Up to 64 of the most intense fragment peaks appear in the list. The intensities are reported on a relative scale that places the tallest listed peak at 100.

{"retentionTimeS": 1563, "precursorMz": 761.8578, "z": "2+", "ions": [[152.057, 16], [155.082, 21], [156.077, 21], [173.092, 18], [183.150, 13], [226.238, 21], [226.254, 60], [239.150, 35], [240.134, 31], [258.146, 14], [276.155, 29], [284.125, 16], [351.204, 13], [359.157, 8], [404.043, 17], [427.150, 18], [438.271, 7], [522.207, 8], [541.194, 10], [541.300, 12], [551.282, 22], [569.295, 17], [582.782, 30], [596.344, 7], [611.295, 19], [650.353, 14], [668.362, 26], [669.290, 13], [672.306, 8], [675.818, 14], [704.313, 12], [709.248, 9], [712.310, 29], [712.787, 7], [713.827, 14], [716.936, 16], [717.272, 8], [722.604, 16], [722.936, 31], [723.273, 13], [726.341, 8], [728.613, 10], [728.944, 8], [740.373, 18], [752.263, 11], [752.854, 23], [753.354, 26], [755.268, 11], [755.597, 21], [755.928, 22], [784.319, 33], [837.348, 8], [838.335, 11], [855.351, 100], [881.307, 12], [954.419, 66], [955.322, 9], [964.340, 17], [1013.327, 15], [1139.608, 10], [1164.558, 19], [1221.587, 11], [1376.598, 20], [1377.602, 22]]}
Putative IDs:
* ATEGPIVADKNC[Trioxidation]EK (good)
Elemental formula: C61H103N17O26S | Monoisotopic mass: 1521.6981 Da | Precursor mass error: +1.9 ppm | Matched intensity: 53% | Order not shown by the fragments: P5-I6
Fragment matches:
- 155.08: b_2-H2O
- 173.09: b_2
- 258.15: y_2-H2O
- 276.16: y_2
- 284.13: b_3-H2O
- 359.16: b_4
- 427.15: y_3
- 541.19: y_4
- 541.30: a_6
- 551.28: b_6-H2O
- 569.30: b_6
- 582.78: y_10++
- 611.30: y_11++
- 650.35: b_7-H2O
- 668.36: b_7
- 669.29: y_5
- 675.82: y_12++
- 726.34: y_13++
- 752.85: precursor-H2O++
- 753.35: precursor-NH3++
- 784.32: y_6
- 837.35: y_7-H2O
- 838.34: y_7-NH3
- 855.35: y_7
- 954.42: y_8
- 1164.56: y_10
- 1221.59: y_11
- 1376.60: b_13
- 1377.60: b_13 isotope

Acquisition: Sample from Arabidopsis thaliana. The sample: strain: Col-0; genotype: wild type; material: root; treatment: abscisic acid (ABA); dose: 50 µM; time: 0 min; extract: phosphopeptide enrichment (HAMMOC). The digesting enzyme was trypsin. Spectra from Q Exactive, fragmentation method HCD.